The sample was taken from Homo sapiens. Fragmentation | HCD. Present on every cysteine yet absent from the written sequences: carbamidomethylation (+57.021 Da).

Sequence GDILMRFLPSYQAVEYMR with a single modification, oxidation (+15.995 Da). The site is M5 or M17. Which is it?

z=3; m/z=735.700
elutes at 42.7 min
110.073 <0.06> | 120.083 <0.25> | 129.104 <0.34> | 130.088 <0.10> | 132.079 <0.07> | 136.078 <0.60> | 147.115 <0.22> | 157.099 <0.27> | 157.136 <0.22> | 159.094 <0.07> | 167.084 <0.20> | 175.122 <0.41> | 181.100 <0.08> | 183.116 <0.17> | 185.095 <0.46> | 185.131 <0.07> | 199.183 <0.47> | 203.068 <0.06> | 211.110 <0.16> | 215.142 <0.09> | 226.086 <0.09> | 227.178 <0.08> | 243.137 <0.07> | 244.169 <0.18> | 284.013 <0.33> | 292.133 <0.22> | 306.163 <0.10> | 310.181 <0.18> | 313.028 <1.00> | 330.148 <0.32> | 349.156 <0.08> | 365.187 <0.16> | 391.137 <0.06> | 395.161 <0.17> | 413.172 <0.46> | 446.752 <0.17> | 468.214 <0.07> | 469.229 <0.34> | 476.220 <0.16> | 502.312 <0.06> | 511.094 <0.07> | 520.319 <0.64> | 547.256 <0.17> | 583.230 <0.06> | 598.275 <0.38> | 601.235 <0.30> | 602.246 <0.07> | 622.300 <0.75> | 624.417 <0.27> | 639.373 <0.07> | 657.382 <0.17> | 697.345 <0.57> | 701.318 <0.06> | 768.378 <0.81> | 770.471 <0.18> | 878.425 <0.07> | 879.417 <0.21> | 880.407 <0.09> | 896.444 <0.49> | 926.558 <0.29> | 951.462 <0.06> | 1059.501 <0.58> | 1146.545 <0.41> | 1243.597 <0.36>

y10++ at 622.300, y6+ at 768.378 and y8+ at 1059.501: consistent with M5, not with M17. Modified at M5: GDILM[Oxidation]RFLPSYQAVEYMR.

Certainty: 0.90
Fragment annotation: y6+ 768.378 | y10++ 622.300 | Imm-Y 136.078 | y8+ 1059.501 | y5+ 697.345 | y7+ 896.444 | int IL-CO 199.183 | int PS 185.095 | y9+ 1146.545 | y1+ 175.122 | y4+ 598.275 | y10+ 1243.597 | y3+ 469.229 | int PS-CO 157.099 | Imm-F 120.083 | int YQ 292.133 | y7-NH3+ 879.417 | int PS-H2O 167.084 | int PSYQA 547.256 | int PSYQ 476.220 | y2+ 306.163 | int IL 227.178 | y7-H2O+ 878.425